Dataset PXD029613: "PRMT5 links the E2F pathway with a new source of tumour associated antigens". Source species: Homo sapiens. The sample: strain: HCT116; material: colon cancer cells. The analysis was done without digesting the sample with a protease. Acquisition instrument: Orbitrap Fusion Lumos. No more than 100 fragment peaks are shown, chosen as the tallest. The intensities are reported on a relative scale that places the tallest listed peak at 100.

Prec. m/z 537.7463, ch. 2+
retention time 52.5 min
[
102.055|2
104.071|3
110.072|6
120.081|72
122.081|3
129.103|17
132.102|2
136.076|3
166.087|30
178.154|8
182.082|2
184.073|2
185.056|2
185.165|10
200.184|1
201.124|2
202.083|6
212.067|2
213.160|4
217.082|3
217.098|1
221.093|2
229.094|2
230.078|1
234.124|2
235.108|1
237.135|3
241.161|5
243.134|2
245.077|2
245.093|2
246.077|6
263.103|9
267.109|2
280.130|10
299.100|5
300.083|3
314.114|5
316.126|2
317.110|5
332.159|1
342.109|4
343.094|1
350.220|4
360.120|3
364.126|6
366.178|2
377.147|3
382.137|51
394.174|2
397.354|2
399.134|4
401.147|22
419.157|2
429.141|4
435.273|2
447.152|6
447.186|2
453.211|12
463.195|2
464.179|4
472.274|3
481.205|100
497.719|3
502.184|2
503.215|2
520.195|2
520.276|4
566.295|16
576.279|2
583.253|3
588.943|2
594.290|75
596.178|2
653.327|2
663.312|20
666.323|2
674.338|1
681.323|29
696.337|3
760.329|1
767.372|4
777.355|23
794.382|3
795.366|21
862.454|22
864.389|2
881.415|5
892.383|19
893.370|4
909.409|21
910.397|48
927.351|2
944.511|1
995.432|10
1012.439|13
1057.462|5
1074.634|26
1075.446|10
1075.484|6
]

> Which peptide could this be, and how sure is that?
DEHVISNNF
Confidence: 0.99
Runners-up: none found

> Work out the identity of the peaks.
166.087,y1
280.130,y2
394.174,y3
245.077,b2
382.137,b3
481.205,b4
594.290,b5
681.323,b6
795.366,b7
909.409,b8
263.103,y2-NH3
377.147,y3-NH3
464.179,y4-NH3
364.126,b3-H2O
463.195,b4-H2O
576.279,b5-H2O
663.312,b6-H2O
332.159,b6-H2O++
777.355,b7-H2O
892.383,b8-NH3
217.082,a2
453.211,a4
566.295,a5
653.327,a6
767.372,a7
881.415,a8
184.073,internal-SN-H2O
185.165,internal-VI-CO
201.124,internal-IS
202.083,internal-SN
213.160,internal-VI
229.094,internal-NN
237.135,internal-HV
267.109,internal-EH
316.126,internal-SNN
350.220,internal-HVI
366.178,internal-EHV
102.055,imm E
110.072,imm H
120.081,imm F

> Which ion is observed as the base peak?
The peak at m/z 481.205 comes from b4, that is, the first 4 residues (DEHV), charge 1+.